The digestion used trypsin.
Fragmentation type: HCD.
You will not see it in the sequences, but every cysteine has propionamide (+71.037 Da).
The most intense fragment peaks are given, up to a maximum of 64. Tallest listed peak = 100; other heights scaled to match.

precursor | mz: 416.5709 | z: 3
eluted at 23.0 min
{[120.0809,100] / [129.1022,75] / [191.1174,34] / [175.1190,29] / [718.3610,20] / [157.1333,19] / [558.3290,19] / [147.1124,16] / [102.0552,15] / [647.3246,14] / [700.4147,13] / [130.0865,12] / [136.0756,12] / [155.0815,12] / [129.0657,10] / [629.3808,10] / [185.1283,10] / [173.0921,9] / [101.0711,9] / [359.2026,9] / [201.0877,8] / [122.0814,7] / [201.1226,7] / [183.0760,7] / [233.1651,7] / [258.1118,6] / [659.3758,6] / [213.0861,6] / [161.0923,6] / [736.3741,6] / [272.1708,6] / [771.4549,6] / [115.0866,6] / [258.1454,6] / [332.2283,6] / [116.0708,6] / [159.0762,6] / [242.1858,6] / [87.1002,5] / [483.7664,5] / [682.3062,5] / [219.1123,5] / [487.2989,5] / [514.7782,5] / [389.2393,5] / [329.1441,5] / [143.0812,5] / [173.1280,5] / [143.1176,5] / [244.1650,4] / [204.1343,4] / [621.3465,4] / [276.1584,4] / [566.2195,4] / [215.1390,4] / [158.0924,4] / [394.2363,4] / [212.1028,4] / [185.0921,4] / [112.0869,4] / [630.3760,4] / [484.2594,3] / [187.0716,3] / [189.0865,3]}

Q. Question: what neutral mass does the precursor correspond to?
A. Result 1246.691 Da; calc: (m/z − 1.00728) × 3.

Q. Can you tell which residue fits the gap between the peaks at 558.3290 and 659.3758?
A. With a residue mass of 101.0477, threonine (T) matches the gap of 101.0468.

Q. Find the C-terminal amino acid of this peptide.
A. Lysine, i.e. K.

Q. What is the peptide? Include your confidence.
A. EAFLKTPEGKK
Confidence: 0.99

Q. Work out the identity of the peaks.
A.
- a1, 102.0552
- imm. F, 120.0809
- y1-H2O, 129.1022
- y1-NH3, 130.0865
- y1, 147.1124
- a2, 173.0921
- b2-H2O, 183.0760
- b2, 201.0877
- y3, 332.2283
- y7++, 394.2363
- y5, 558.3290
- y6, 659.3758

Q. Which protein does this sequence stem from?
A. Uncharacterized protein (PANT1444_LOCUS19813, A0A7S0I2N9, Phaeocystis antarctica), residues 74 to 84; the same sequence is also encoded elsewhere (other genes: 1).

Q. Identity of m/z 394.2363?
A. Peak m/z 394.2363 -> y7++: the last 7 residues (KTPEGKK), charge 2+.

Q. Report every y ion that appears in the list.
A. y1, y3, y5, y6 and y7.